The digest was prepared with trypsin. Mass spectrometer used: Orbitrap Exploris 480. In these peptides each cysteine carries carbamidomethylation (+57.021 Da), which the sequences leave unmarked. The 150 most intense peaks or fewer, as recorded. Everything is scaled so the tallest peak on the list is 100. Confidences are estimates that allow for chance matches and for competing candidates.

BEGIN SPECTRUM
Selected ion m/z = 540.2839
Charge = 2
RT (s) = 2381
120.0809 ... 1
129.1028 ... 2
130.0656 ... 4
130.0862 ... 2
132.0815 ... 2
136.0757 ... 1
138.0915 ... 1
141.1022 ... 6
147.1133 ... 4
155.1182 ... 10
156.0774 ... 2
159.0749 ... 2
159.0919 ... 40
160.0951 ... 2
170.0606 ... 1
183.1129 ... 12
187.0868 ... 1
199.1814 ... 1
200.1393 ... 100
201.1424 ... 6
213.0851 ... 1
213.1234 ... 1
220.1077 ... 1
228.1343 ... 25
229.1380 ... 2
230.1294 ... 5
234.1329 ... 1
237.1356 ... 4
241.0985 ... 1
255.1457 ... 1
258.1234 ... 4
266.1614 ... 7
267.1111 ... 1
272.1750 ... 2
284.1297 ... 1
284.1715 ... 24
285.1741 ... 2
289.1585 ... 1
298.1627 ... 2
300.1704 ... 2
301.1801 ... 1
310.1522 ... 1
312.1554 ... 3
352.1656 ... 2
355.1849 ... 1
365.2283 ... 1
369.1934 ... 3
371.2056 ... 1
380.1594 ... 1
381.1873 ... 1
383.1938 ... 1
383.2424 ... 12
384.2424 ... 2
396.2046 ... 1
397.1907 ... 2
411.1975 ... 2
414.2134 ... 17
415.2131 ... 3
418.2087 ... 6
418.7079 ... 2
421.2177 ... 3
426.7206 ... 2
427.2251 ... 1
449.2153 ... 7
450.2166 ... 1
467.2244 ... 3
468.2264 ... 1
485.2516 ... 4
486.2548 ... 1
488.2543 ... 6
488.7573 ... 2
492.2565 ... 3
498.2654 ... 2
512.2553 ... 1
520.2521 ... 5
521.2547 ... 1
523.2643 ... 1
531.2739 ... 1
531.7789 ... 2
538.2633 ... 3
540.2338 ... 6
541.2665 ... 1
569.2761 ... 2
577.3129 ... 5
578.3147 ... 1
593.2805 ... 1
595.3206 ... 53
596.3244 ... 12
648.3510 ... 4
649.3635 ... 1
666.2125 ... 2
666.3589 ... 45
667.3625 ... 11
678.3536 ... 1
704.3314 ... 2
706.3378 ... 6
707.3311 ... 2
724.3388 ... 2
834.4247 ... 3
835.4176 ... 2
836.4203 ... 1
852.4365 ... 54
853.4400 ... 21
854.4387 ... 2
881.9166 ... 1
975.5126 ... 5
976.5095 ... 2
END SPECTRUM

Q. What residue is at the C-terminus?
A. It is lysine (K).

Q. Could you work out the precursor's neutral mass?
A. The neutral mass is 1078.553 Da, from (m/z − 1.00728) × 2.

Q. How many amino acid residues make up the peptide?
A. 9 residues.

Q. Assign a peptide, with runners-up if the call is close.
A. NLWAPDVHK
Assignment confidence: very high

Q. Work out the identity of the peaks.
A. a2 at 200.1393; y7 at 852.4365; y5 at 595.3206; y6 at 666.3589; imm W at 159.0919; b2 at 228.1343; y2 at 284.1715; y7+i at 853.4400; b3 at 414.2134; y5+i at 596.3244; y3 at 383.2424; y6+i at 667.3625; y2-H2O at 266.1614; int PDVH at 449.2153; a2+i at 201.1424; y7-NH3^2 at 418.2087; y5-H2O at 577.3129; int WA-CO at 230.1294; int WA at 258.1234; int VH at 237.1356; b4 at 485.2516; y6-H2O at 648.3510; y1 at 147.1133; y7-H2O at 834.4247; b8^2 at 467.2244; b3+i at 415.2131; int PDV at 312.1554; b3-NH3 at 397.1907; imm W+i at 160.0951; y4 at 498.2654; y7-NH3 at 835.4176; y2+i at 285.1741; int LW at 300.1704; int LW-CO at 272.1750; y7+2i at 854.4387; y7^2 at 426.7206; y5^2 at 298.1627; b2+i at 229.1380; y3+i at 384.2424; y1-H2O at 129.1028; y7-NH3^2+i at 418.7079; y1-NH3 at 130.0862; precursor-NH3^2 at 531.7789; int PD at 213.0851; y5-H2O+i at 578.3147; y7-NH3+i at 836.4203; b4+i at 486.2548; int APDV at 383.1938; y3-H2O at 365.2283; int PDVH+i at 450.2166; y7^2+i at 427.2251; b3-H2O at 396.2046; int LWA at 371.2056; y5-H2O^2 at 289.1585; precursor-H2O^2 at 531.2739

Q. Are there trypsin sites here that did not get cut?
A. No.